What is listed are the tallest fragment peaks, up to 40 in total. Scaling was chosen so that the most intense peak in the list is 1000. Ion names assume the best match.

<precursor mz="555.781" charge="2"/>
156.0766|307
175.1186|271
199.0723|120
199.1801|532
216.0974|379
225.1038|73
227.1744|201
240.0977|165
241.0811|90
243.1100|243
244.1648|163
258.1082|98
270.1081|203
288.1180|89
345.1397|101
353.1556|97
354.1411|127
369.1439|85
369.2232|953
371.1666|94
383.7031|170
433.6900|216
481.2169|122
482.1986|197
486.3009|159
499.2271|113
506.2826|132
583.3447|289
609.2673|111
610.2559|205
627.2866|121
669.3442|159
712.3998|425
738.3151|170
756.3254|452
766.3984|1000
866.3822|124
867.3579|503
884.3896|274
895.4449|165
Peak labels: 156.0766: y1 +H, 243.1100: y2 +S, 371.1666: y3 +Q, 499.2271: y4 +Q, 627.2866: y5 +Q, 756.3254: y6 +E, 884.3896: y7 +Q, 227.1744: b2 +LL, 353.1556: y3-H2O, 354.1411: y3-NH3, 481.2169: y4-H2O, 482.1986: y4-NH3, 609.2673: y5-H2O, 610.2559: y5-NH3, 738.3151: y6-H2O, 866.3822: y7-H2O, 867.3579: y7-NH3, 433.6900: y7-H2O++, 199.1801: a2, 216.0974: QS internal, 240.0977: QE-H2O internal, 258.1082: QE internal
Suggested sequence: LLQEQQQSH
Confidence: secure, 99%
Modified residues: none
Elemental formula: C46H75N15O17
Share of listed intensity explained: 51%
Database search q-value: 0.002
Neutral mass: 1109.547 Da
Order not shown by the fragments: none

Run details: Taxonomy: Arabidopsis thaliana. Digested with trypsin.